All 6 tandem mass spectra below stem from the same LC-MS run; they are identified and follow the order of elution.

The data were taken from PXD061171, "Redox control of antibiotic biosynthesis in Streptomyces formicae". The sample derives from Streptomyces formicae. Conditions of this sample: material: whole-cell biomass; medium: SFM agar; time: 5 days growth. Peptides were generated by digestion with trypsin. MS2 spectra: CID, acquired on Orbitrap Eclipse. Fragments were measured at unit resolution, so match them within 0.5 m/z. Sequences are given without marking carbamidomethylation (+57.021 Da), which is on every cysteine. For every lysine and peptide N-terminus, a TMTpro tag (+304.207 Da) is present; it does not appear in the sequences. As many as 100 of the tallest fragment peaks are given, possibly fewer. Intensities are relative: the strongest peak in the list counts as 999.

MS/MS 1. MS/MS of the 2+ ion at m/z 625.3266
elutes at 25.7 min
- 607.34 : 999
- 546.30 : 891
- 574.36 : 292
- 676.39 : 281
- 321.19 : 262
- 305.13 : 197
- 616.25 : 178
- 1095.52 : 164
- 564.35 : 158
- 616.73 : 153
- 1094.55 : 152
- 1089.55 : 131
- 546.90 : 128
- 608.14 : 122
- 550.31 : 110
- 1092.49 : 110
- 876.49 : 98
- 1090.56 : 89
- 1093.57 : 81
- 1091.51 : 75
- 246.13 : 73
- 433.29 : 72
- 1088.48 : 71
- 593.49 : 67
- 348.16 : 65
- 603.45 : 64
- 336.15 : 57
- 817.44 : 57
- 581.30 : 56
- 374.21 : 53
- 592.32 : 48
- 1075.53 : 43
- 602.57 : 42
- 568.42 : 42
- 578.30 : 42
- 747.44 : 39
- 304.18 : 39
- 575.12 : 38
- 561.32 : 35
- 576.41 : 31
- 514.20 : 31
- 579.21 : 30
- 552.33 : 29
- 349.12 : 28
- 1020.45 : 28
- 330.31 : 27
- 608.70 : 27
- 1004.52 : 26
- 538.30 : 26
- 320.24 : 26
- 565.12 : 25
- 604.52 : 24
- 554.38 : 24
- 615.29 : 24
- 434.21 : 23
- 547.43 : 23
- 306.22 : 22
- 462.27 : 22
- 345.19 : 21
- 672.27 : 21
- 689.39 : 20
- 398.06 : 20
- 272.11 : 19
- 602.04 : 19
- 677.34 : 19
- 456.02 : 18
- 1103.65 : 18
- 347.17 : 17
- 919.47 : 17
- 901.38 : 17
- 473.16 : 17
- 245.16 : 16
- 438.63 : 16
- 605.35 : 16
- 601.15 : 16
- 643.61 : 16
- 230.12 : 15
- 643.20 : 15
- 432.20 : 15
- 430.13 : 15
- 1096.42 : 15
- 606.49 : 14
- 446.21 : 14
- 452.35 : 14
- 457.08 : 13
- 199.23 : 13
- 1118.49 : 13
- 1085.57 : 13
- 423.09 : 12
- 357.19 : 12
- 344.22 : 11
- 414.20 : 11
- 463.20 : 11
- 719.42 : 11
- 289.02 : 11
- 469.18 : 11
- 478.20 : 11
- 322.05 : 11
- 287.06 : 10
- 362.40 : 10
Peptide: QQDAEQAR (0.99)
Interpreted peaks:
574.36: y5
676.39: b3
616.25: precursor-H2O++
876.49: b5
246.13: y2
433.29: b1
817.44: y7
374.21: y3
1075.53: b7
747.44: b4
561.32: b2
1004.52: b6
434.21: b1 M+1
345.19: y6++
672.27: y6-NH3
689.39: y6
677.34: b3 M+1

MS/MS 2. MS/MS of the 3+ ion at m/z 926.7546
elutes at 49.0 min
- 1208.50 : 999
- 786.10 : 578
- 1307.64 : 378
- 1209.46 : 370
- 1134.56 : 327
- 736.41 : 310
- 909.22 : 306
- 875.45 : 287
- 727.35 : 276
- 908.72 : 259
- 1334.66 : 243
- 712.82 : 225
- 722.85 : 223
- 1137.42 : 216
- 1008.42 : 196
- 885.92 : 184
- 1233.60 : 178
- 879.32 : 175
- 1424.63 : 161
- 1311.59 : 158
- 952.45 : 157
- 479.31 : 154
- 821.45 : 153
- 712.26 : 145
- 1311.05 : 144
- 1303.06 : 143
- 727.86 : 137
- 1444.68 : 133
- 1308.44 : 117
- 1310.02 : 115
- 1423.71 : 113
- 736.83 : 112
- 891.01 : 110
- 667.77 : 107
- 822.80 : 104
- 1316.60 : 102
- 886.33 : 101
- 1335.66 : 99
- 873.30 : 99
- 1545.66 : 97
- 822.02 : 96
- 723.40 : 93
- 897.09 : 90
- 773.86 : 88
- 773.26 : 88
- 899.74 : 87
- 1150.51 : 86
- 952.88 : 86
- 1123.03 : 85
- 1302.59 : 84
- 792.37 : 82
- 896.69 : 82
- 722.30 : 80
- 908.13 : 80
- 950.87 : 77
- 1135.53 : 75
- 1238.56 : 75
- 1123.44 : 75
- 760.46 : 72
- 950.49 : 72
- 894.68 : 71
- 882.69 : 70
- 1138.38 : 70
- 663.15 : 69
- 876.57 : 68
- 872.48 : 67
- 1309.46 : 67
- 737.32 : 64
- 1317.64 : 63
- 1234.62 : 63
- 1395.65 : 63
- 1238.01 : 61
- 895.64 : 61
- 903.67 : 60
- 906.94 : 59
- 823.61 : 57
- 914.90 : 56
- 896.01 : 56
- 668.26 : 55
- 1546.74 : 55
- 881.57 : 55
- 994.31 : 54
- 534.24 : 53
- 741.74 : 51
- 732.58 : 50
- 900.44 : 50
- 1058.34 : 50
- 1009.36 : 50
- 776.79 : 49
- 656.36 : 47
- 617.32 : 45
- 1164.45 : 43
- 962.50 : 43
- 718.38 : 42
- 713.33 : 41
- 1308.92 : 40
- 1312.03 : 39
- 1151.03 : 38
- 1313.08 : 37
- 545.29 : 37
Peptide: SSPPSDSGDVTHVAEESEETEER (0.99)
Interpreted peaks:
1208.50: y10
786.10: b13++
1307.64: y11
1209.46: y10 M+1
1134.56: b9
736.41: b12++
909.22: y16++
875.45: b6
727.35: b12-H2O++
1334.66: b11
722.85: y12++
1137.42: y9
1008.42: y8
885.92: b15++
1233.60: b10
879.32: y7
952.45: y17++
479.31: b2
821.45: b14++
1303.06: b22++
1444.68: y12
1308.44: y11 M+1
667.77: b11++ or y18-H2O+++
822.80: y14++
1316.60: b11-H2O
1335.66: b11 M+1
1545.66: y13
773.26: y13++
1150.51: y21++
1123.03: b19++
792.37: y6
1135.53: b9 M+1
760.46: b5
950.49: b16++
1138.38: y9 M+1
876.57: b6 M+1
1317.64: b11-H2O M+1
1234.62: b10 M+1
1238.01: b21++
1546.74: y13 M+1
534.24: y4
1009.36: y8 M+1
962.50: b7

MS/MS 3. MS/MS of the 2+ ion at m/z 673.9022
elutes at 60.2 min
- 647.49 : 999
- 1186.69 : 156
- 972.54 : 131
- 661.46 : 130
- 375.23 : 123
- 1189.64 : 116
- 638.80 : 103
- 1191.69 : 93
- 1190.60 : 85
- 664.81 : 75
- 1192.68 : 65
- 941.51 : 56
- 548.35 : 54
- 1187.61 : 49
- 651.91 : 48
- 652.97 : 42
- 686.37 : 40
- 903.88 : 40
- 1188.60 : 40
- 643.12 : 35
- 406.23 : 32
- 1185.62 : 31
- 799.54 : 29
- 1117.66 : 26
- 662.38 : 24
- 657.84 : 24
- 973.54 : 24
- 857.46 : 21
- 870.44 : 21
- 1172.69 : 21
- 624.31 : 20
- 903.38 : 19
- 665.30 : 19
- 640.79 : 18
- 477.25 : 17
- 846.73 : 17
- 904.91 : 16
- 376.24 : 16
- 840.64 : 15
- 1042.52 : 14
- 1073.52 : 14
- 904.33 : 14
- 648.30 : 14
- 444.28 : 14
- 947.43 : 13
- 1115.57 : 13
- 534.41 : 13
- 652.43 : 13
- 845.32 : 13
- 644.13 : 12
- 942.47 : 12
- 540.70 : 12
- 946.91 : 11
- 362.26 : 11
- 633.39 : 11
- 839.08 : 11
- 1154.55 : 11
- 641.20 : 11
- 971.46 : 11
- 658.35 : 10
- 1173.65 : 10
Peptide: TAALPVDTVR (0.99)
Interpreted peaks:
972.54: b7
661.46: b4
375.23: y3
664.81: precursor-H2O++
941.51: y9
548.35: b3
686.37: y6
406.23: b1
799.54: y7
662.38: b4 M+1
973.54: b7 M+1
857.46: b6
870.44: y8
1172.69: b9
376.24: y3 M+1
942.47: y9 M+1
1173.65: b9 M+1

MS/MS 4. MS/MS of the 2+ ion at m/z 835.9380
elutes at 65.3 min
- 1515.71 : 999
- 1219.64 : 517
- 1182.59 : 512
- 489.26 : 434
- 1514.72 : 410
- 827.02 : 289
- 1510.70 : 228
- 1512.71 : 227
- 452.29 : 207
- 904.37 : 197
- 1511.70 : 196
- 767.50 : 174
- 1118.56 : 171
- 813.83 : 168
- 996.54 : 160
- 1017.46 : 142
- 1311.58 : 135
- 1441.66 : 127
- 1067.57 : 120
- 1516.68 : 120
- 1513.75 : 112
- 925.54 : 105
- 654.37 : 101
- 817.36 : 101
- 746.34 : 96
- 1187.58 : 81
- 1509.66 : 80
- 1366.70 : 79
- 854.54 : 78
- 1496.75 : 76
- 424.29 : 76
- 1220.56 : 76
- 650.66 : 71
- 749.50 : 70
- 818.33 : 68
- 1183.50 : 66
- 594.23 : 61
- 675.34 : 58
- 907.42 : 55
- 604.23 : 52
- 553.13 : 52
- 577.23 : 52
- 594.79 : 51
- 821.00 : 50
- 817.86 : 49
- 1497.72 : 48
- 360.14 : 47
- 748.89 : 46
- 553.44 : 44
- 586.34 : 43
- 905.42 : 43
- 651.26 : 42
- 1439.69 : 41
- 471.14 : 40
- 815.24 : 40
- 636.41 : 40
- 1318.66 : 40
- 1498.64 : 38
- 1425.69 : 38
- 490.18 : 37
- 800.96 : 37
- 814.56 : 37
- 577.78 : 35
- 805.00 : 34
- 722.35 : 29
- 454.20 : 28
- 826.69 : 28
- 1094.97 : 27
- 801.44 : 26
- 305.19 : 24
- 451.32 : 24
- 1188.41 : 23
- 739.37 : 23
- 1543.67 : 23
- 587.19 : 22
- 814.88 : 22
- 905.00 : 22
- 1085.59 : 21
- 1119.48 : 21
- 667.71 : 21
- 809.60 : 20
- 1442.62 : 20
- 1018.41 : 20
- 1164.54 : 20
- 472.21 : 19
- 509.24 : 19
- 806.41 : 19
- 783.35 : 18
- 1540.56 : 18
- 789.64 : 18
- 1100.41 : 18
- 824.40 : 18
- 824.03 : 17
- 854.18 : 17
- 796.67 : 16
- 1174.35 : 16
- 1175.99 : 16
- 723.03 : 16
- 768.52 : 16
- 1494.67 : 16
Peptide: FTTLSAAADENAR (0.99)
Interpreted peaks:
1219.64: y12
1182.59: b9
489.26: y4
827.02: precursor-H2O++
452.29: b1
904.37: y9
767.50: b4
1118.56: y11
996.54: b7
1017.46: y10
1311.58: b10
1067.57: b8
925.54: b6
654.37: b3
817.36: y8
746.34: y7
854.54: b5
1496.75: b12
424.29: a1
1220.56: y12 M+1
749.50: b4-H2O
1183.50: b9 M+1
675.34: y6
907.42: b6-H2O
604.23: y5
1497.72: b12 M+1
360.14: y3
553.44: b2
586.34: y5-H2O
471.14: y4-H2O
636.41: b3-H2O
1425.69: b11
490.18: y4 M+1
739.37: a4
1119.48: y11 M+1
1018.41: y10 M+1
768.52: b4 M+1

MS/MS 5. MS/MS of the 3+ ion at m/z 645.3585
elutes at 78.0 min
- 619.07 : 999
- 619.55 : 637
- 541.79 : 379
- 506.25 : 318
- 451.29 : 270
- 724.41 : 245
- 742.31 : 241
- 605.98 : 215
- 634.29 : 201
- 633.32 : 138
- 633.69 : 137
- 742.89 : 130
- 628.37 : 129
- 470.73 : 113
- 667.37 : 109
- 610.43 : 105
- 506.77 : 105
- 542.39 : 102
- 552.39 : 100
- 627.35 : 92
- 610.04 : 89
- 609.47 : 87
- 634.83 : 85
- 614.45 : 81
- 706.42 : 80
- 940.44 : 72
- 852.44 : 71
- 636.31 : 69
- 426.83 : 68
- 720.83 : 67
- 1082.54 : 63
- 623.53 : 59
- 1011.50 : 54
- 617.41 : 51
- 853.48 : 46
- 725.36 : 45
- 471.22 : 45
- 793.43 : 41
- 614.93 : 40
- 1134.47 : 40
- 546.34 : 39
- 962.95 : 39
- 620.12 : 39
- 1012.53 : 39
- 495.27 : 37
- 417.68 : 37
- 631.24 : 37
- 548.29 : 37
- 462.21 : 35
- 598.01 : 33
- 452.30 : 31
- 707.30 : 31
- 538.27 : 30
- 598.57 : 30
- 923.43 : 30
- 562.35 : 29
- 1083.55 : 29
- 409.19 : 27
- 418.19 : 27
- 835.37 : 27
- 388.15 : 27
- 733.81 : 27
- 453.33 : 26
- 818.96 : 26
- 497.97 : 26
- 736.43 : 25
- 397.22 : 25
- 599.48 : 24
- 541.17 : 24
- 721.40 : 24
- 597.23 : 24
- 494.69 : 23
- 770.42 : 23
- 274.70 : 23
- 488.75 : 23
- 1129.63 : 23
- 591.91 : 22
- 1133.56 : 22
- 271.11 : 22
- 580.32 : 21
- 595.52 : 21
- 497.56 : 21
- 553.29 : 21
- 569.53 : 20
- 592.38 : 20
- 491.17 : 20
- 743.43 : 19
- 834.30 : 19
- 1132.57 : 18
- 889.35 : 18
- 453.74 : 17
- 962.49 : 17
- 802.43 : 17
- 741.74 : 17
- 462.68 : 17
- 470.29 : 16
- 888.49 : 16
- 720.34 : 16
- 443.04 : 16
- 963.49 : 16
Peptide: GFNLGFAAQGDTK (0.99)
Interpreted peaks:
541.79: b8++
506.25: b7++
451.29: y1
724.41: y4
742.31: b12++
605.98: b9++
634.29: b10++
470.73: b6++
667.37: y3
552.39: y2
706.42: y4-H2O
940.44: b6
852.44: y5
1082.54: b8
1011.50: b7
853.48: y5 M+1
725.36: y4 M+1
793.43: b5
1012.53: b7 M+1
452.30: y1 M+1
707.30: y4-H2O M+1
1083.55: b8 M+1
736.43: b4
553.29: y2 M+1

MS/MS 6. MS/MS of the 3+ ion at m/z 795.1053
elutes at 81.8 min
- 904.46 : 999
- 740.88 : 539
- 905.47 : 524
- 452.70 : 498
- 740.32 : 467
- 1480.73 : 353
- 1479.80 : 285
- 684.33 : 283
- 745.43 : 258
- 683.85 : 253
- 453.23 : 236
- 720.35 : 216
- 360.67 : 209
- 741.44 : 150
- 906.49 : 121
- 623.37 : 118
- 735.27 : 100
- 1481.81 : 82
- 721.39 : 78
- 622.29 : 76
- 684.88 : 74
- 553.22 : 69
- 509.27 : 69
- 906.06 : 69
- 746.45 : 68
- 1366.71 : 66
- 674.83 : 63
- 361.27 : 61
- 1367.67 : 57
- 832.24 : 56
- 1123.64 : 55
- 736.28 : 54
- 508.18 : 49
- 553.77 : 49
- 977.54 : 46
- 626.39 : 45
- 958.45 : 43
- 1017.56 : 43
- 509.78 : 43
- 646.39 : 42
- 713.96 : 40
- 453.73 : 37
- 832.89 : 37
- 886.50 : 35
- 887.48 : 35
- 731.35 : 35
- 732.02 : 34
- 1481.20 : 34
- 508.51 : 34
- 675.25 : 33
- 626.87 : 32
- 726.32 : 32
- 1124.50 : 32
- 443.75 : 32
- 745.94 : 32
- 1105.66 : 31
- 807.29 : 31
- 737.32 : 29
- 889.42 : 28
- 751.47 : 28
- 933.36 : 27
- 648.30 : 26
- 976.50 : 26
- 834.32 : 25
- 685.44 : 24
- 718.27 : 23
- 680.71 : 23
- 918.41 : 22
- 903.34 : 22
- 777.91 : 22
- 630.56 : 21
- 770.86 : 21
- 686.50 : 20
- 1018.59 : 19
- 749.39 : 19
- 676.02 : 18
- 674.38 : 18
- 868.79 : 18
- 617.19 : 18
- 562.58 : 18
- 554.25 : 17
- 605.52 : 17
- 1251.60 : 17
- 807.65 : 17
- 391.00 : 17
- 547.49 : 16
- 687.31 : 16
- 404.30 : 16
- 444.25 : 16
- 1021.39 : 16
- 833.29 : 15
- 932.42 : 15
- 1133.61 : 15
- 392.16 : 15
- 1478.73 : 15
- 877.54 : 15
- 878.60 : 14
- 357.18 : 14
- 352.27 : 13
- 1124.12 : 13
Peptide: IEVVSGSFQDIPSPDGK (0.99)
Interpreted peaks:
904.46: y6
740.88: b11++
905.47: y6 M+1
452.70: y6++
1479.80: b11
684.33: b10++
745.43: b4
720.35: y4
360.67: y4++
623.37: y3
721.39: y4 M+1
509.27: y7++
1366.71: b10
674.83: b10-H2O++
1367.67: b10 M+1
1123.64: b8
626.39: b9++
1017.56: y7
646.39: b3
886.50: y6-H2O
889.42: b6
976.50: b7
1018.59: y7 M+1